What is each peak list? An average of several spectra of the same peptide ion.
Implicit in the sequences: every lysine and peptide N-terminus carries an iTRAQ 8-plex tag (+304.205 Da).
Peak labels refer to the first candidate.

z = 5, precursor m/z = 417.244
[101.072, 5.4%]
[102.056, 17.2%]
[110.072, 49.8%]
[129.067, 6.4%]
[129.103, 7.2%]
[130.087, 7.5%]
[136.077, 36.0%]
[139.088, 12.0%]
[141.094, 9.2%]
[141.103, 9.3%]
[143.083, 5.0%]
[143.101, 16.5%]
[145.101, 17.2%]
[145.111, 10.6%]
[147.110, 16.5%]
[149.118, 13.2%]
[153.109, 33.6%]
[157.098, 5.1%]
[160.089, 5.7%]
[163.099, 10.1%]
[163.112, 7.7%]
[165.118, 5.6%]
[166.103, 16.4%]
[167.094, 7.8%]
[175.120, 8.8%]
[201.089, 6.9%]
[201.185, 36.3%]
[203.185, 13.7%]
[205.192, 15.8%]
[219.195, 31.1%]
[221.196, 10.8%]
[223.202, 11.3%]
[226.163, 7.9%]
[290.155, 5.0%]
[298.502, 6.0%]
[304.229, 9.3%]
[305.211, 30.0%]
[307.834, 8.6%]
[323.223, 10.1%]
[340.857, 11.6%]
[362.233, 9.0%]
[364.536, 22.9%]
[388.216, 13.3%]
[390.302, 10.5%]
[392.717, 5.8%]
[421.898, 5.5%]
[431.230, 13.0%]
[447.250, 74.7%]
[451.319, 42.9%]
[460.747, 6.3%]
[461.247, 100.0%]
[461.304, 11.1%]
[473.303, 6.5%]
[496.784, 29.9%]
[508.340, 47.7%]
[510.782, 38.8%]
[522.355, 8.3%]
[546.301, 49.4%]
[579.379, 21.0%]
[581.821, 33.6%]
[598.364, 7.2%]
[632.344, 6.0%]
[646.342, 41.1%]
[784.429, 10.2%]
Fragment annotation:
101.072,int(AG-CO)
102.056,immonium E
110.072,immonium H
129.067,int(AG)
143.083,int(AA)
201.089,int(AE)
226.163,y1(2+)
305.211,whole tag
307.834,b6(3+)
340.857,b7(3+)
362.233,b1
364.536,b8(3+)
388.216,b9(3+)
392.717,b5(2+)
431.230,b10(3+)
451.319,y1
461.247,b6(2+)
461.304,b2
508.340,y2
510.782,b7(2+)
546.301,b8(2+)
579.379,y3
581.821,b9(2+)
598.364,b3
646.342,b10(2+)
784.429,b5
Best hit: GVHEGHVAAEVIAGK 0.99
Formula: C78[13C]14H152N26[15N]2O26
Calculated mass: 2081.1843 Da
Residues the ladder does not order: E4-G5, V11-I12

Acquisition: Organism(s): Escherichia coli. Fragmentation used: HCD.